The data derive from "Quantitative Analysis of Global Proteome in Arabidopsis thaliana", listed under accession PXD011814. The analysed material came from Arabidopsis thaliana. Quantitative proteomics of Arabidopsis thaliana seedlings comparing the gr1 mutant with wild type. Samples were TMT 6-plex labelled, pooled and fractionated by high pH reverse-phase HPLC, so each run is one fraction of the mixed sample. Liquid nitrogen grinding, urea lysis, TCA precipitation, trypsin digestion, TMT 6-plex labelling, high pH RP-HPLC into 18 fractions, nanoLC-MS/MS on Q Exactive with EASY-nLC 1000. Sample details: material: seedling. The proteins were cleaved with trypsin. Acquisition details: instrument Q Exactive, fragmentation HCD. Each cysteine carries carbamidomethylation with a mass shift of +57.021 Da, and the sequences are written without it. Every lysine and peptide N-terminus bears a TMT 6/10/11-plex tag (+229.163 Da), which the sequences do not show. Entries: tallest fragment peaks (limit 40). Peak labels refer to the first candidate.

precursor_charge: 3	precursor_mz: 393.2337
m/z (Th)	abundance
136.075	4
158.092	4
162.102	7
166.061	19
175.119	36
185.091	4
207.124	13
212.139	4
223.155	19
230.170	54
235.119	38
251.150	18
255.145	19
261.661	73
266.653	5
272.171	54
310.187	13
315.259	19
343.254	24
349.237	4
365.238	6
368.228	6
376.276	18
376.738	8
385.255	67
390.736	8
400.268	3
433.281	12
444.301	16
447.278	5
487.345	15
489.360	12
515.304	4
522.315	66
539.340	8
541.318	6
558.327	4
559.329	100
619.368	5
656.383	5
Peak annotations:
158.092	y(1)-NH3
175.119	y(1)
207.124	internal PH-CO
223.155	internal HL-CO
230.170	cleaved tag
235.119	internal PH
251.150	internal HL
255.145	y(2)-NH3
261.661	y(4)++
272.171	y(2)
310.187	y(5)++
315.259	a(1)
343.254	b(1)
368.228	y(3)-NH3
385.255	y(3)
444.301	b(2)
522.315	y(4)
541.318	b(3)-H2O
559.329	b(3)
619.368	y(5)
656.383	b(4)
Potential peptides:
1) ITDPHLPR [99%]
Modifications: only the fixed ones | Precursor mass error: -2.1 ppm | Matched intensity: 81% | Observed mass: 1176.679 Da | Order taken from the database: none